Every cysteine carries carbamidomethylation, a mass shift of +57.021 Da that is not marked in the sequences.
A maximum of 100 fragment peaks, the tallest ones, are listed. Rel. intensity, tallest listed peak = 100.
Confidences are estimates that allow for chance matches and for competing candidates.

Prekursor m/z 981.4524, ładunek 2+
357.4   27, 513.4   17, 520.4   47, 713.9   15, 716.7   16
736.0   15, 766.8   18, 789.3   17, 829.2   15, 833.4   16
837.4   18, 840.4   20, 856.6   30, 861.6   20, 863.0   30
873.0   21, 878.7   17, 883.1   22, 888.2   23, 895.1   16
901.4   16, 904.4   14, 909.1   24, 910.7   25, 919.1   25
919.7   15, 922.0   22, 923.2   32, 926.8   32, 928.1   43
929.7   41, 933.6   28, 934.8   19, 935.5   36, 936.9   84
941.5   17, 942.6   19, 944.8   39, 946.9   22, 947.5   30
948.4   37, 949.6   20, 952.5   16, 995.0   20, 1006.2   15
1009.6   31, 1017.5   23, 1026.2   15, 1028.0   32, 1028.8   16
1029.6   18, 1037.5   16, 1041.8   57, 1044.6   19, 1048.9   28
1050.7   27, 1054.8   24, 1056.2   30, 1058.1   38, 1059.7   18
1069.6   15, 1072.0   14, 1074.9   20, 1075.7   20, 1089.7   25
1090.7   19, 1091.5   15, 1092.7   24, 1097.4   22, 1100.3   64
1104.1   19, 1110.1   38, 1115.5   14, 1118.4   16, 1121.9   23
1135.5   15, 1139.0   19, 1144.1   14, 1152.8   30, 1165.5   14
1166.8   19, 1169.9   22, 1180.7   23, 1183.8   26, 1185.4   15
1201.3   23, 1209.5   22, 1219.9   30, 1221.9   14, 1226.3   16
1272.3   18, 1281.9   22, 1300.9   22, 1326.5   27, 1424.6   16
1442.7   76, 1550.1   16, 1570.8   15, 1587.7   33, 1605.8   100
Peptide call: DLYGNVVM[Oxidation]SGGTTMYPGIA
Match confidence: 90%
Theoretical neutral mass: 1960.8911 Da | Precursor error: -0.4 ppm | Share of listed intensity explained: 14% | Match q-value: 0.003
Matched peaks:
m/z 357.4: y4
m/z 520.4: y5 +Y
m/z 910.7: y9
m/z 1570.8: y16
m/z 1442.7: b14
m/z 1605.8: b15 +Y
m/z 1424.6: b14-H2O
m/z 1587.7: b15-H2O

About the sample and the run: The sample was sourced from Schizosaccharomyces pombe OY26. The sample: strain: oy26; material: whole cell lysate; extract: in-gel digest with AspN. The enzyme used for digestion was Asp-N. The peptide ions were fragmented by CID; the mass spectrometer was LTQ Orbitrap Elite. Fragment tolerance: 0.5 m/z.